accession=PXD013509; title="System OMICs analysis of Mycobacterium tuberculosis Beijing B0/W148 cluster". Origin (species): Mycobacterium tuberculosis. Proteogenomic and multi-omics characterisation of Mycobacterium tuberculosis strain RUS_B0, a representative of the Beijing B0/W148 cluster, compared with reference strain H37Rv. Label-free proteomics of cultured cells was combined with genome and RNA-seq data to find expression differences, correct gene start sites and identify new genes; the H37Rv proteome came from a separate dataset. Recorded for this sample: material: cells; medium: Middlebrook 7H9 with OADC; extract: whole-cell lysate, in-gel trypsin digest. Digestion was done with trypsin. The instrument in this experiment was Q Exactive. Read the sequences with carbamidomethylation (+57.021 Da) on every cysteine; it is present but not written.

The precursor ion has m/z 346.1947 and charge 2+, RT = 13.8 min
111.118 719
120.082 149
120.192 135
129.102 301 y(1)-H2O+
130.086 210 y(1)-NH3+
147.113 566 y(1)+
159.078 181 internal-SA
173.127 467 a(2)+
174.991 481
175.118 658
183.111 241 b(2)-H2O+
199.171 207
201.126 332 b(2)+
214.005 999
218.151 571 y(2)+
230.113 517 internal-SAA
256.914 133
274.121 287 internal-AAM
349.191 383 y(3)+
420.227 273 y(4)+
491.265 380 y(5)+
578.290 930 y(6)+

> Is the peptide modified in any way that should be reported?
No modification to report.

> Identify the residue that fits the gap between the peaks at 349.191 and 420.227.
Between the peaks lies a gap of 71.036, matching alanine (A), for which the residue mass is 71.037.

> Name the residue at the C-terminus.
Lysine (K).

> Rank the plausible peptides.
LSAAMAK
Estimated probability: 0.99
Runners-up: none found